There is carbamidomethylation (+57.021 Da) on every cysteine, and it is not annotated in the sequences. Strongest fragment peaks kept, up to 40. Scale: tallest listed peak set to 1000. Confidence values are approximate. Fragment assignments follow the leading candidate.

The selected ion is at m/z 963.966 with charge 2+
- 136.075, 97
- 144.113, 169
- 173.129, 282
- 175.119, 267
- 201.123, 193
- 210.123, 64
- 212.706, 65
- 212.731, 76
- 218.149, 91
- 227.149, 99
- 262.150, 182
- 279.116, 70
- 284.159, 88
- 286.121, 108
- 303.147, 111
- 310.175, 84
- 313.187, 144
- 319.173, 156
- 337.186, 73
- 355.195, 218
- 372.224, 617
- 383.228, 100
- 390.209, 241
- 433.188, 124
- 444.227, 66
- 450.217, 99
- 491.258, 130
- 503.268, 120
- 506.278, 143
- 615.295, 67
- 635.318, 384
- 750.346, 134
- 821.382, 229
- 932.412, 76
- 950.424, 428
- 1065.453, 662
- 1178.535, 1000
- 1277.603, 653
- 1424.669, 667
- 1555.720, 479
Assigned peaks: 173.129 (a2); 175.119 (y1); 201.123 (b2); 262.150 (y2); 279.116 (MF internal); 303.147 (K(carb)M internal); 355.195 (b3-NH3); 372.224 (b3); 450.217 (K(carb)MF internal); 503.268 (b4); 506.278 (y4); 635.318 (y5); 750.346 (y6); 821.382 (y7); 932.412 (y8-H2O); 950.424 (y8); 1065.453 (y9); 1178.535 (y10); 1277.603 (y11); 1424.669 (y12); 1555.720 (y13)
Candidate sequences:
- SIK(carb)MFVLDEADEMLSR - 90%
Molecular formula: C82H135N21O28S2; Monoisotopic mass: 1925.9227 Da; Backbone bonds with an ion: 13 of 15

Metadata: organism=Dreissena polymorpha. Enzymatic digestion was performed using trypsin. Spectra were acquired on Q Exactive HF.